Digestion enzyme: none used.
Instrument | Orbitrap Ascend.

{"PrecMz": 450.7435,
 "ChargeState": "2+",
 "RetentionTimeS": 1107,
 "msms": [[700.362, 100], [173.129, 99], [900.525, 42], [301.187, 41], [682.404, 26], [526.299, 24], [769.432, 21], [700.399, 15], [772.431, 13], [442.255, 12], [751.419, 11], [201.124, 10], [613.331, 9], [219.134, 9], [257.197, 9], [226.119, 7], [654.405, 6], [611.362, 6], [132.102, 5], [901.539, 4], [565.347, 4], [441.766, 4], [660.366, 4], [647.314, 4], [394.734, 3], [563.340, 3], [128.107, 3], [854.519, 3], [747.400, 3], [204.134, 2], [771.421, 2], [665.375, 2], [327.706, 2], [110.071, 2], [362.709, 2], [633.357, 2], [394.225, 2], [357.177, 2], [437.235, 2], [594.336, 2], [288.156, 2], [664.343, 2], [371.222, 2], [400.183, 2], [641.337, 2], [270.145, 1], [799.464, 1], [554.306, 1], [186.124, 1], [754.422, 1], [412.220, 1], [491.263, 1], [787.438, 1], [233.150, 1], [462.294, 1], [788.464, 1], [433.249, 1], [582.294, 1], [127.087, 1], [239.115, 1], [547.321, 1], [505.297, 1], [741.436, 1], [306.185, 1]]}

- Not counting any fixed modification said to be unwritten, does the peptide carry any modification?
  No modification to report.

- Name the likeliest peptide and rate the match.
  SISSPQPGK
Confidence in the match: very strong
Could also be: none

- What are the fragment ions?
  204.13	y2
301.19	y3
526.30	y5
613.33	y6
700.36	y7
201.12	b2
288.16	b3
186.12	y2-H2O
412.22	y4-NH3
270.15	b3-H2O
357.18	b4-H2O
582.29	b6-H2O
173.13	a2
226.12	internal-PQ
400.18	internal-SSPQ
Probably co-isolated: TVHTKTTL/2 at m/z 450.76, with y1 132.10, y2 233.15, y4 462.29, y5 563.34, y6 700.40, y7 799.46